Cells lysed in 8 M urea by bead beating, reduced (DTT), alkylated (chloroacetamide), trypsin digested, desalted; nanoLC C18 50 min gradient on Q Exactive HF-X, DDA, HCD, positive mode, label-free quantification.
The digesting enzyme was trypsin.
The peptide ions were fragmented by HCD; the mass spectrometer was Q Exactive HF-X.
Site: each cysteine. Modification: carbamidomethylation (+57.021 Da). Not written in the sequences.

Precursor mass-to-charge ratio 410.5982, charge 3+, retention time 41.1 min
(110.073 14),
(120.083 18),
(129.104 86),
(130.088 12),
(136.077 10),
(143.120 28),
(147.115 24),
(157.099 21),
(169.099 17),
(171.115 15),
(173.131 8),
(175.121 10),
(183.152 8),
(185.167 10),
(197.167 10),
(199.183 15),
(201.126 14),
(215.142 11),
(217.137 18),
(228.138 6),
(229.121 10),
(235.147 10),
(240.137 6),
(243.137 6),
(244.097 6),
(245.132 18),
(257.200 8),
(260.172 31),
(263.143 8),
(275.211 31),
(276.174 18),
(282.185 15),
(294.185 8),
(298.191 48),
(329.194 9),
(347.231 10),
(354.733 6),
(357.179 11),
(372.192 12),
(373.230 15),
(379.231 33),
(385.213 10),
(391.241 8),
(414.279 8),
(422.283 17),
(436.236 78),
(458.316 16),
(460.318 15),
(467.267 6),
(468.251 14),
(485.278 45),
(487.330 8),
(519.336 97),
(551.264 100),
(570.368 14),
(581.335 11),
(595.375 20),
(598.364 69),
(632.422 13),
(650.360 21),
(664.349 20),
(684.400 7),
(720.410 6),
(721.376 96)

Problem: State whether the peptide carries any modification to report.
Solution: Modifications to report: none.

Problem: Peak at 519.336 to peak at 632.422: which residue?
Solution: It works out to 113.086, which fits leucine or isoleucine (L/I) (residue mass 113.084).

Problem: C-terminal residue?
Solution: Lysine, written K.

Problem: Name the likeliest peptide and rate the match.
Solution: KQDLILPFKK
Certainty: 0.99

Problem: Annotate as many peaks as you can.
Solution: imm. F (120.083), y1-H2O (129.104), y1-NH3 (130.088), y1 (147.115), b2-NH3 (240.137), y2-H2O (257.200), y4++ (260.172), y2 (275.211), internal QDL (357.179), b3 (372.192), internal PFK (373.230), y3 (422.283), b4-H2O (467.267), b4-NH3 (468.251), b4 (485.278), y4 (519.336), a5 (570.368), b5-NH3 (581.335), b5 (598.364), y5 (632.422)

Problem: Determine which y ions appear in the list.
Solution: y1, y2, y3, y4 and y5.